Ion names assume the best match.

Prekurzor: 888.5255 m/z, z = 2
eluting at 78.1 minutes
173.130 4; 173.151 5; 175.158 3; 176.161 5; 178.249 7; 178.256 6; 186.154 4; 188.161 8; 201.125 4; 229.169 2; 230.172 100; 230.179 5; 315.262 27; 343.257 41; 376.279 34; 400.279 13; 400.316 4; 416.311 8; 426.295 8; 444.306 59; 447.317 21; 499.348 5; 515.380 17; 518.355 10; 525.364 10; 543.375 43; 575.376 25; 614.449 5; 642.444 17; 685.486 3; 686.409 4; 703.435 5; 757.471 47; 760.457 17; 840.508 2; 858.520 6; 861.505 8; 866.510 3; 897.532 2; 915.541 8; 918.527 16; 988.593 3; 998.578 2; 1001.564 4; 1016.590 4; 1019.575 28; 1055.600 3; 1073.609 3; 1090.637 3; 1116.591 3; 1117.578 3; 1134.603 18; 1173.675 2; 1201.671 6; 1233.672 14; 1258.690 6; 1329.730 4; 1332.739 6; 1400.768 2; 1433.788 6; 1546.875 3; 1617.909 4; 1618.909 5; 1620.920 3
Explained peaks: y1 +K[+229.1629] at 376.279, y2 +A at 447.317, y3 +A at 518.355, y4 +G at 575.376, y5 +Q at 703.435, y6 +G at 760.457, y7 +T at 861.505, y8 +G at 918.527, y9 +T at 1019.575, y10 +D at 1134.603, y11 +V at 1233.672, y12 +V at 1332.739, y13 +T at 1433.788, b1 +[+229.1629]-L at 343.257, b2 +T at 444.306, b3 +V at 543.375, b4 +V at 642.444, b5 +D at 757.471, b6 +T at 858.520, b7 +G at 915.541, b8 +T at 1016.590, b9 +G at 1073.609, b10 +Q at 1201.671, b11 +G at 1258.690, b12 +A at 1329.730, b13 +A at 1400.768, y5-17 at 686.409, y9-18 at 1001.564, y10-18 at 1116.591, y10-17 at 1117.578, b2-18 at 426.295, b3-18 at 525.364, b6-18 at 840.508, b7-18 at 897.532, b8-18 at 998.578, b9-18 at 1055.600, a1 at 315.262, a2 at 416.311, a3 at 515.380, a4 at 614.449, a8 at 988.593, a10 at 1173.675, int. TV-28 at 173.130, int. TV at 201.125, tag ion at 230.172
Plausible peptides:
1. [+229.1629]-LTVVDTGTGQGAAK[+229.1629]: near certain
PTMs: a TMT 6/10/11-plex tag on the N-terminus and a TMT 6/10/11-plex tag on K14
Molecular formula: C71[13C]8H136N18[15N]2O25
Error: +9.6 ppm
Precursor neutral mass: 1775.036 Da
Order not shown by the fragments: none

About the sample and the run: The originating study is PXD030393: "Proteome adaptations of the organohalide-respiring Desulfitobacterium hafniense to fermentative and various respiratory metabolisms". Organism: Desulfitobacterium hafniense DCB-2. Sample conditions: strain: DCB-2; material: cells; extract: OFF-Gel peptide fraction; fraction: 05. Digestion protease: trypsin. Setup: Orbitrap Fusion Lumos, HCD.